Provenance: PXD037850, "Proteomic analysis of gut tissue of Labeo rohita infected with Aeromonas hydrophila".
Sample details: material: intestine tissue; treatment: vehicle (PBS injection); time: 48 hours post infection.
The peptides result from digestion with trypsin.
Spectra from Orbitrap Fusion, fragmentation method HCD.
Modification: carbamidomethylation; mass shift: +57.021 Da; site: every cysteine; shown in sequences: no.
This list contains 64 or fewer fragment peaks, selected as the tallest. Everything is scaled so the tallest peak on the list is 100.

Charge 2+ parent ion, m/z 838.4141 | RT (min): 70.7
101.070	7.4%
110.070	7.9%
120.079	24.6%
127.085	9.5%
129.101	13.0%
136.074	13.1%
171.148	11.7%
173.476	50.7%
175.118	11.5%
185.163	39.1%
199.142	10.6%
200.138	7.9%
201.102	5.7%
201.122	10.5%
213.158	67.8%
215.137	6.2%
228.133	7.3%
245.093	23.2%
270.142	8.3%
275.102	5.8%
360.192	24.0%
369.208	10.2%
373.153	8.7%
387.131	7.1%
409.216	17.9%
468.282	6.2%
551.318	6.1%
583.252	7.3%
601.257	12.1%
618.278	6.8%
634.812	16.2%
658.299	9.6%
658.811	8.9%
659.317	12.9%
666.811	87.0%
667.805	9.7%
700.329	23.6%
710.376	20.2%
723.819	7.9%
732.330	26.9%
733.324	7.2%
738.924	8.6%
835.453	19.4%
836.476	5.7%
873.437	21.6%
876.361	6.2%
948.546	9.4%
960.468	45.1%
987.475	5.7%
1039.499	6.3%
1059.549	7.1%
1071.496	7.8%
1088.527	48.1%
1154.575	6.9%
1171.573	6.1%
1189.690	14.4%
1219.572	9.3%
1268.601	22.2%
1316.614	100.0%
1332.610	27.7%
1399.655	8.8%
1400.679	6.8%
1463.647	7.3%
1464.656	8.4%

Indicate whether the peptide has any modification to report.
Yes. Reportable: oxidation on M3.

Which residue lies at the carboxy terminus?
Arginine, i.e. R.

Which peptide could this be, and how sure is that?
IVM(ox)PMQSYSTISFR (0.98)

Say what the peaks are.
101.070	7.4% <imm. Q>
110.070	7.9% <n/a>
120.079	24.6% <imm. F>
127.085	9.5% <n/a>
129.101	13.0% <n/a>
136.074	13.1% <imm. Y>
171.148	11.7% <n/a>
173.476	50.7% <n/a>
175.118	11.5% <y1>
185.163	39.1% <a2>
199.142	10.6% <n/a>
200.138	7.9% <n/a>
201.102	5.7% <n/a>
201.122	10.5% <internal IS>
213.158	67.8% <b2>
215.137	6.2% <internal TI>
228.133	7.3% <n/a>
245.093	23.2% <internal M(ox)P>
270.142	8.3% <n/a>
275.102	5.8% <n/a>
360.192	24.0% <b3>
369.208	10.2% <n/a>
373.153	8.7% <n/a>
387.131	7.1% <n/a>
409.216	17.9% <y3>
468.282	6.2% <n/a>
551.318	6.1% <n/a>
583.252	7.3% <n/a>
601.257	12.1% <n/a>
618.278	6.8% <n/a>
634.812	16.2% <n/a>
658.299	9.6% <n/a>
658.811	8.9% <y11 2+>
659.317	12.9% <y11 2+ isotope>
666.811	87.0% <n/a>
667.805	9.7% <n/a>
700.329	23.6% <y12-CH4SO 2+>
710.376	20.2% <y6>
723.819	7.9% <y12-NH3 2+>
732.330	26.9% <y12 2+>
733.324	7.2% <n/a>
738.924	8.6% <n/a>
835.453	19.4% <n/a>
836.476	5.7% <n/a>
873.437	21.6% <y7>
876.361	6.2% <n/a>
948.546	9.4% <n/a>
960.468	45.1% <y8>
987.475	5.7% <n/a>
1039.499	6.3% <n/a>
1059.549	7.1% <n/a>
1071.496	7.8% <y9-NH3>
1088.527	48.1% <y9>
1154.575	6.9% <n/a>
1171.573	6.1% <n/a>
1189.690	14.4% <n/a>
1219.572	9.3% <y10>
1268.601	22.2% <n/a>
1316.614	100.0% <y11>
1332.610	27.7% <n/a>
1399.655	8.8% <y12-CH4SO>
1400.679	6.8% <n/a>
1463.647	7.3% <y12>
1464.656	8.4% <y12 isotope>